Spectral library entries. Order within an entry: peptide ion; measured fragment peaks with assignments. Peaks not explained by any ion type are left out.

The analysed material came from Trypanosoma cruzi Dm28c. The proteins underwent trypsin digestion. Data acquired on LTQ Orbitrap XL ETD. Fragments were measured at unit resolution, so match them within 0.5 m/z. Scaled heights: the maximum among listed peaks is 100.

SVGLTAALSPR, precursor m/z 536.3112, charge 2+
159.11 → 15 [a2+]
187.11 → 15 [b2+]
244.15 → 17 [b3+]
272.19 → 31 [y2+]
329.32 → 20 [a4+]
339.23 → 15 [b4-H2O+]
357.26 → 17 [b4+]
359.24 → 100 [y3+]
360.23 → 12 [y3+ isotope]
440.32 → 10 [b5-H2O+]
472.36 → 37 [y4+]
543.44 → 48 [y5+]
582.47 → 24 [b7-H2O+]
583.39 → 10 [b7-H2O+ isotope]
600.47 → 10 [b7+]
614.46 → 40 [y6+]
615.39 → 12 [y6+ isotope]
713.54 → 25 [b8+]
714.47 → 10 [b8+ isotope]
715.51 → 80 [y7+]
716.48 → 17 [y7+ isotope]
782.57 → 9 [b9-H2O+]
867.62 → 10 [y9-H2O+]
885.55 → 55 [y9+]
886.65 → 22 [y9+ isotope]
P(correct): 99%

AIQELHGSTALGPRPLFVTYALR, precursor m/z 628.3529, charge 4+
359.22 → 8 [y3+]
522.46 → 27 [y4+]
523.53 → 6 [y4+ isotope]
561.51 → 10 [b11++]
589.98 → 16 [b12++]
667.11 → 33 [y11++]
695.60 → 38 [y12++]
752.29 → 21 [y13++]
776.37 → 100 [y21+++]
821.67 → 11 [b16++]
895.27 → 41 [b17++]
944.77 → 30 [b18++]
1008.61 → 12 [b10+]
P(correct): 98%

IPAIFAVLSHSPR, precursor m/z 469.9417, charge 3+
359.22 → 3 [y3+]
395.32 → 2 [b4+]
432.48 → 100 [y12+++]
507.46 → 10 [y9++]
564.06 → 9 [y10++]
599.51 → 31 [y11++]
648.09 → 38 [y12++]
678.48 → 11 [y6-H2O+]
679.45 → 5 [y6-H2O+ isotope]
P(correct): 99%

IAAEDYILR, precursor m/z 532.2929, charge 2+
185.12 → 18 [b2+]
256.05 → 6 [b3+]
288.17 → 8 [y2+]
357.18 → 2 [a4+]
385.18 → 6 [b4+]
386.24 → 2 [b4+ isotope]
401.24 → 10 [y3+]
402.34 → 2 [y3+ isotope]
440.36 → 10 [y7++]
500.24 → 10 [b5+]
501.40 → 4 [b5+ isotope]
564.32 → 14 [y4+]
565.31 → 4 [y4+ isotope]
645.33 → 5 [b6-H2O+]
663.25 → 5 [b6+]
664.41 → 1 [b6+ isotope]
679.34 → 31 [y5+]
680.37 → 12 [y5+ isotope]
776.29 → 4 [b7+]
777.35 → 2 [b7+ isotope]
808.40 → 21 [y6+]
809.43 → 10 [y6+ isotope]
879.40 → 100 [y7+]
880.39 → 35 [y7+ isotope]
889.41 → 4 [b8+]
890.45 → 1 [b8+ isotope]
950.51 → 23 [y8+]
951.43 → 8 [y8+ isotope]
P(correct): 99%

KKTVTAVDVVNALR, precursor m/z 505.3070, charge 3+
175.19 → 6 [y1+]
288.17 → 10 [y2+]
359.32 → 13 [y3+]
364.84 → 24 [b7++]
413.44 → 8 [b8-H2O++]
422.41 → 61 [b8++]
471.86 → 79 [b9++]
473.29 → 100 [y4+]
474.29 → 31 [y4+ isotope]
512.52 → 13 [b10-H2O++]
521.43 → 30 [b10++]
558.38 → 5 [b5+]
572.33 → 96 [y5+]
573.30 → 27 [y5+ isotope]
613.93 → 16 [b12++]
629.32 → 15 [b6+ or y12++]
670.59 → 8 [b13++]
671.47 → 21 [y6+]
672.50 → 12 [y6+ isotope]
693.48 → 6 [y13++]
728.48 → 22 [b7+]
729.55 → 5 [b7+ isotope]
786.44 → 30 [y7+]
787.41 → 12 [y7+ isotope]
843.39 → 26 [b8+]
844.56 → 7 [b8+ isotope]
942.51 → 7 [b9+]
P(correct): 99%

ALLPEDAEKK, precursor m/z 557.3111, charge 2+
185.07 → 9 [b2+]
275.14 → 6 [y2+]
298.18 → 8 [b3+]
404.12 → 2 [y3+]
408.78 → 35 [y7++]
465.34 → 57 [y8++]
475.29 → 6 [y4+]
524.35 → 7 [b5+]
719.36 → 5 [y6+]
816.36 → 100 [y7+]
817.37 → 36 [y7+ isotope]
839.40 → 4 [b8+]
929.43 → 11 [y8+]
930.39 → 6 [y8+ isotope]
P(correct): 99%